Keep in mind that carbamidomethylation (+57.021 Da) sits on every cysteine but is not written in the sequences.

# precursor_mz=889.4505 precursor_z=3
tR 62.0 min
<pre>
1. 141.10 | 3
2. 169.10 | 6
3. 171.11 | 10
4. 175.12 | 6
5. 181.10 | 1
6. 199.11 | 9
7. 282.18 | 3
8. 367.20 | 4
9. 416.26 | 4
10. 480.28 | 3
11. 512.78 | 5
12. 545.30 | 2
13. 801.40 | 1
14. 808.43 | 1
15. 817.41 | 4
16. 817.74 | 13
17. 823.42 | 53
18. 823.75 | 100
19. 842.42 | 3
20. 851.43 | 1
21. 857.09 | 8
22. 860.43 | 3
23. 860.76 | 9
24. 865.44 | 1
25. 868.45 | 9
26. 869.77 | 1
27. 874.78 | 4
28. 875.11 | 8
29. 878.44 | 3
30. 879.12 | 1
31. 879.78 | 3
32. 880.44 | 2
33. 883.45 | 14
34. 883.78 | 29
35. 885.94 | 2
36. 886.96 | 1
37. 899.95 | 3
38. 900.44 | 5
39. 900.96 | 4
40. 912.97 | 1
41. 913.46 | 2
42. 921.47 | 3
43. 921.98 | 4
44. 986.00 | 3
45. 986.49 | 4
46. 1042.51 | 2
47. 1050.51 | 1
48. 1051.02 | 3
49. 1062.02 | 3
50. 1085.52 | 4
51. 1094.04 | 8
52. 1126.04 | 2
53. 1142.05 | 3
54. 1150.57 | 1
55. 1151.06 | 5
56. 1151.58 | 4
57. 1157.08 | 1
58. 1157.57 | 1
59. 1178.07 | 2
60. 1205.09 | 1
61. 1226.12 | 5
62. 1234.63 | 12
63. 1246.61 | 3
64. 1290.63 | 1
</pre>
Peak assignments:
- 175.12: y1+
- 416.26: y4+
- 545.30: y5+
- 868.45: y8+
- 512.78: y9++
- 885.94: y16++
- 921.47: y17++
- 986.00: y18++
- 1050.51: y19++
- 1094.04: y20++
- 1150.57: y21++
- 1234.63: y23++
- 823.42: y23+++
- 857.09: y24+++
- 199.11: b2+
- 367.20: b4+
- 480.28: b5+
- 899.95: b17++
- 1126.04: b21++
- 1246.61: b24++
- 851.43: y8-NH3+
- 912.97: y17-NH3++
- 1085.52: y20-NH3++
- 1142.05: y21-NH3++
- 1226.12: y23-NH3++
- 181.10: b2-H2O+
- 171.11: a2+
- 883.45: parent-H2O+++
- 883.78: parent-NH3+++
- 282.18: internal PAL
- 823.75: y23+++ isotope
- 921.98: y17++ isotope
- 986.49: y18++ isotope
Suggested sequence: PTPALSEEASSSSIRERPPEEVAAR, secure
Calculated mass: 2665.3307 Da
Error: -0.4 ppm
Share of listed intensity explained: 76%
Bond coverage: 13 of 24
Source protein: MICOS complex subunit MIC60 (IMMT, Q16891)
Location: 181-205
Protein's organism: Homo sapiens
Precursor neutral mass: 2665.330 Da
Order not shown by the fragments: P3-A4, S10-E16, P18-E20, V22-A24

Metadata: Organism: Homo sapiens. The sample: method: Q Exactive, LC-MS/MS. The peptides result from digestion with trypsin. Fragmentation was carried out by HCD.